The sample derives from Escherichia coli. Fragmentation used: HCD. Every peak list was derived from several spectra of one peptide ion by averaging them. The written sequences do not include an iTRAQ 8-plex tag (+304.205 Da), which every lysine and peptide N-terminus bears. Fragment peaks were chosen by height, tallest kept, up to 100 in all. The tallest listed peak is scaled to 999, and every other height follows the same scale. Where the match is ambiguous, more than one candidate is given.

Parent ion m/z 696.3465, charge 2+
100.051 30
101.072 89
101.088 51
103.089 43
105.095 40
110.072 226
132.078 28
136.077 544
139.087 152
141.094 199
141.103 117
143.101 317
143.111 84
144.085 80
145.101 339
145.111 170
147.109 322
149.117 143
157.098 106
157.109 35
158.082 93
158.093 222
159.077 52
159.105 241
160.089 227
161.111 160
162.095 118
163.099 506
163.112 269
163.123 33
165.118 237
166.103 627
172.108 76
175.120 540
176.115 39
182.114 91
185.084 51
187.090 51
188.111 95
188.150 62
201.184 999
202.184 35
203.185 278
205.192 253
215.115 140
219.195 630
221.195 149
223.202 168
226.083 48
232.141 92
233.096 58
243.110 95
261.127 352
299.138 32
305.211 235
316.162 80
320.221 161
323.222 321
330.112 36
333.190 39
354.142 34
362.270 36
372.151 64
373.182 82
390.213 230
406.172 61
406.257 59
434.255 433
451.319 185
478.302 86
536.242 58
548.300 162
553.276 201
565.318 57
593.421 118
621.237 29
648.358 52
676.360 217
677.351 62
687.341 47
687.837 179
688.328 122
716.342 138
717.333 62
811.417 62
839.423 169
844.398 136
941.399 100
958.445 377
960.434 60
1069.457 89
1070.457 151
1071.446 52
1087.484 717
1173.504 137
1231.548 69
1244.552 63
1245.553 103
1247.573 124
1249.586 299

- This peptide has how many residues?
  Number of residues: 9.

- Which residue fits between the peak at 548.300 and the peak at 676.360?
  For a gap of 128.060, the match is glutamine (Q), with residue mass 128.059.

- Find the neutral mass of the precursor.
  1390.678 Da, the result of (m/z minus 1.00728) times 2.

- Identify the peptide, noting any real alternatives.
  #1 ENQYYGTGR (prob. 0.99)

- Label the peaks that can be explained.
  101.072 is imm(Q), 136.077 is imm(Y), 157.109 is y1-H2O, 158.093 is y1-NH3, 175.120 is y1, 215.115 is y2-NH3, 232.141 is y2, 305.211 is intact tag, 316.162 is y3-NH3, 333.190 is y3, 373.182 is y4-NH3, 390.213 is y4, 406.172 is int. NQY, 406.257 is a1, 434.255 is b1, 536.242 is y5-NH3, 548.300 is b2, 553.276 is y5, 648.358 is a3, 676.360 is b3, 687.341 is precursor-H2O++, 687.837 is precursor-NH3++, 688.328 is precursor-NH3++ isotope, 716.342 is y6, 811.417 is a4, 839.423 is b4, 844.398 is y7, 958.445 is y8

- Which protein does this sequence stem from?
  Small ribosomal subunit protein uS9 (rpsI, P0A7X3), residues 3 to 11.